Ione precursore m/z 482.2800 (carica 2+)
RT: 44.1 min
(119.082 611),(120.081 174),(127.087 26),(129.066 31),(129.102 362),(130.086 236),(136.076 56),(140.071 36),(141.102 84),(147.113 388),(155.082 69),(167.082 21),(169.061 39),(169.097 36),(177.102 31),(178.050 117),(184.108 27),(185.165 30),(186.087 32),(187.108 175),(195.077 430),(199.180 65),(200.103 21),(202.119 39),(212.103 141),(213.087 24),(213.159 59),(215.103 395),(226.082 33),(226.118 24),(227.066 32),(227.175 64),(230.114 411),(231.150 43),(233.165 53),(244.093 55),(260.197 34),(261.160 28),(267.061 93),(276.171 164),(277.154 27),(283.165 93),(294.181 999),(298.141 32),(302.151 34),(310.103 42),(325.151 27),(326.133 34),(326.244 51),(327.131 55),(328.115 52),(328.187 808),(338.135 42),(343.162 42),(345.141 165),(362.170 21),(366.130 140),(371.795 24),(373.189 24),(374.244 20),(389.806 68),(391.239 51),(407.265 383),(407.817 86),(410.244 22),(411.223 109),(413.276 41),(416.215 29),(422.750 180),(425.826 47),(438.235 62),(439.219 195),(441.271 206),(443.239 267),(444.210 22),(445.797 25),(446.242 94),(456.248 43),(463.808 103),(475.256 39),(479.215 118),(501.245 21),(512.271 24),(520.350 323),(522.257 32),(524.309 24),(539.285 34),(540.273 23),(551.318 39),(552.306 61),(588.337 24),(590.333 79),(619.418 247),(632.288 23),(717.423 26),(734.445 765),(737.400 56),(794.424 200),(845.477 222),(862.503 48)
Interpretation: TQDVLIFK
Match confidence: 0.99
PTMs: none
Calculated mass: 962.5437 Da
Precursor error: +1.8 ppm
Explained intensity: 64%
Protein match: N-acetylgalactosamine kinase (GALK2, Q01415)
Protein positions: 320-327
Neutral mass: 962.545 Da
Identified fragments: 294.181 = y2 | 328.187 = int(DVL) | 734.445 = y6 | 230.114 = b2 | 215.103 = int(DV) | 147.113 = y1 | 407.265 = y3 | 129.102 = y1-H2O | 520.350 = y4 | 619.418 = y5 | 130.086 = y1-NH3 | 845.477 = y7-NH3 | 441.271 = int(DVLI) | 422.750 = y7-H2O^2+ | 187.108 = int(DV-CO) | 120.081 = Imm-F | 345.141 = b3 | 276.171 = y2-H2O | 212.103 = b2-H2O | 199.180 = int(LI-CO) | 227.175 = int(LI) | 213.159 = int(VL) | 327.131 = b3-H2O | 244.093 = int(QD) | 233.165 = int(IF-CO) | 328.115 = b3-NH3 | 326.244 = int(VLI) | 862.503 = y7 | 456.248 = int(QDVL) | 343.162 = int(QDV) | 202.119 = a2 | 539.285 = b5-H2O | 185.165 = int(VL-CO) | 416.215 = a4 | 261.160 = int(IF) | 277.154 = y2-NH3 | 717.423 = y6-NH3 | 213.087 = b2-NH3 | 444.210 = b4 | 374.244 = int(LIF)

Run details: The sample originates from Homo sapiens. Precursor fragmentation: HCD.